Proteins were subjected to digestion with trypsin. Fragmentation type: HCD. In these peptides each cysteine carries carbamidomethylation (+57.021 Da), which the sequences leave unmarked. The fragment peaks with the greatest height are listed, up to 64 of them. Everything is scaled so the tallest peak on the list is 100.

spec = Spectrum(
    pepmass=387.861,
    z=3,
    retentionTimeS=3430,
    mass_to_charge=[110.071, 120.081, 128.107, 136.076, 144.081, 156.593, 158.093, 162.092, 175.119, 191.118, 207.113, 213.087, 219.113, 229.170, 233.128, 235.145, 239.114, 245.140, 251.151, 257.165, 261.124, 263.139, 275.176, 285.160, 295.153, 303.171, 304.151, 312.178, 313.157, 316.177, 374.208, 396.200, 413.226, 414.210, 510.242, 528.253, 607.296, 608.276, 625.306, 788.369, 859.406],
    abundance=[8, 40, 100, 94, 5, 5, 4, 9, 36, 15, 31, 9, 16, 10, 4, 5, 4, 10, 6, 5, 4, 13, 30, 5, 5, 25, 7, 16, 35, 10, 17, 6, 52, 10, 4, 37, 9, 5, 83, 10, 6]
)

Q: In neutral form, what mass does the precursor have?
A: That works out to 1160.561 Da: (m/z − 1.00728) × 3.

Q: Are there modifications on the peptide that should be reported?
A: Yes. Mods: acetylation on the N-terminus.

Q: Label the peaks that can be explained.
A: y(1) = 175.119, y(2) = 312.178, y(2)^2 = 156.593, y(3) = 413.226, y(4) = 528.253, y(5) = 625.306, y(5)^2 = 313.157, y(6) = 788.369, y(7) = 859.406, b(2) = 303.171, b(3) = 374.208, y(1)-NH3 = 158.093, y(2)-NH3 = 295.153, y(3)-NH3 = 396.200, y(4)-H2O = 510.242, y(5)-H2O = 607.296, y(5)-NH3 = 608.276, y(5)-H2O^2 = 304.151, b(2)-H2O = 285.160, a(1) = 128.107, a(2) = 275.176, int FA-CO = 191.118, int PD = 213.087, int FA = 219.113, int YP-CO = 233.128, int TH = 239.114, int YP = 261.124, H immonium = 110.071, F immonium = 120.081, Y immonium = 136.076

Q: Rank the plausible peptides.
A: {"(+42.01)-LFAYPDTHR": 0.99}